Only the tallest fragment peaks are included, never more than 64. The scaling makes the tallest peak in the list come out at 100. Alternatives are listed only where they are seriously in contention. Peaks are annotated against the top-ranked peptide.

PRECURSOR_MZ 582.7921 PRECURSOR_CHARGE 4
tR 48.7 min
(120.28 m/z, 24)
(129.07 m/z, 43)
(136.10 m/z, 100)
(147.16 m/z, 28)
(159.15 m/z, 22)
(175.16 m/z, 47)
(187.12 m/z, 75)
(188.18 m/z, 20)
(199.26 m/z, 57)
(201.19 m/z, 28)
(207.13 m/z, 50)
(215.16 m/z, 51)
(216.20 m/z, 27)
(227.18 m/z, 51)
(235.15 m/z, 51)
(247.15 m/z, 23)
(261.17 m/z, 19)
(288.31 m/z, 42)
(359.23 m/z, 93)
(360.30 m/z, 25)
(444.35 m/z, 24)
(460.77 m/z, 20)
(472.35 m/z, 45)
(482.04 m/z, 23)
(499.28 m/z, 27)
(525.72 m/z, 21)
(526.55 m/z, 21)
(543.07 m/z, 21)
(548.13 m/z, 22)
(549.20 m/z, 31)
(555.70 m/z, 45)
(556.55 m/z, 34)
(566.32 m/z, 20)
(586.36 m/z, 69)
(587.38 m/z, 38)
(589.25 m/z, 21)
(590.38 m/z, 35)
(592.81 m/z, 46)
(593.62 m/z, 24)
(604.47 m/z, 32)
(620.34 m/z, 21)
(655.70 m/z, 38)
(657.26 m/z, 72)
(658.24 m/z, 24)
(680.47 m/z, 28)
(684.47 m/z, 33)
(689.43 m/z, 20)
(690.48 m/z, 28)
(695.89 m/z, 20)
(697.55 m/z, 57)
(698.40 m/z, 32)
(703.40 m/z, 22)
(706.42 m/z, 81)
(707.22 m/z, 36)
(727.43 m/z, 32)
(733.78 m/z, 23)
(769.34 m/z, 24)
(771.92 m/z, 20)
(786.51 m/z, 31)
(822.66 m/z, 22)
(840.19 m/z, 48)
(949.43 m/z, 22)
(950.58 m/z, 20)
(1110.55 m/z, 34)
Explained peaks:
175.16  y1
288.31  y2
359.23  y3
472.35  y4
586.36  y5
786.51  y7
684.47  b6
499.28  b9++
1110.55  b10
555.70  b10++
604.47  b11++
655.70  b12++
706.42  b13++
771.92  b14++
769.34  y7-NH3
657.26  y6 or b18+++
360.30  y3 isotope
Match: MSTHARPICLPCTMEANLALR
Probability correct: 99%
Modifications: none; Elemental formula: C97H166N30O28S4; Mass error: +1.0 ppm; Bonds covered: 12 of 20; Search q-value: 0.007; Protein: Complement C2 (C2, P06681); Location: 573-593; Species: Homo sapiens; Measured neutral mass: 2327.139 Da; Order taken from the database: M1-R6, P7-C9, E15-A16

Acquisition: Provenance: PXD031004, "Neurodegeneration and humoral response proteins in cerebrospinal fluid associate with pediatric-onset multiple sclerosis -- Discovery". Species of origin: Homo sapiens. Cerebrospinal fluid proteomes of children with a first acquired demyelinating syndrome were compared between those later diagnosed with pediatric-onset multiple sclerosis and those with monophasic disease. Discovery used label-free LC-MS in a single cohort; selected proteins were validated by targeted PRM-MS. Conditions of this sample: material: cerebrospinal fluid; time: first demyelinating attack. Proteolysis: trypsin. The instrument was Orbitrap Fusion. Fragment masses are of low resolution, good to about 0.5 m/z.